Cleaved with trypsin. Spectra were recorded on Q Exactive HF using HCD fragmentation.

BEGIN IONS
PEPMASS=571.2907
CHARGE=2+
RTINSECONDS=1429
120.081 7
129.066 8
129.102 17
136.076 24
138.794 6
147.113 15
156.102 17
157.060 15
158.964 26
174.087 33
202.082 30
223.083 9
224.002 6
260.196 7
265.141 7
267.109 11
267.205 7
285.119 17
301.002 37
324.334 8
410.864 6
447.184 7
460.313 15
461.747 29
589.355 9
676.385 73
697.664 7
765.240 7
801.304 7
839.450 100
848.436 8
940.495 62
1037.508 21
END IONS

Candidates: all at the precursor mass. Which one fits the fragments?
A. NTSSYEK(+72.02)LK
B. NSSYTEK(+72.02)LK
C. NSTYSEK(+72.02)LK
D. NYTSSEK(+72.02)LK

NSTYSEK(+72.02)LK, option C. Series b and y, matched ions: 5 for A, 6 for B, 8 for C and 5 for D.

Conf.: 0.90
Identified fragments:
147.113 y1 +K
260.196 y2 +L
460.313 y3 +K(+72.02)
589.355 y4 +E
676.385 y5 +S
839.450 y6 +Y
940.495 y7 +T
202.082 b2 +NS
129.102 y1-H2O
461.747 y7-H2O++
285.119 b3-H2O
174.087 a2
136.076 immonium Y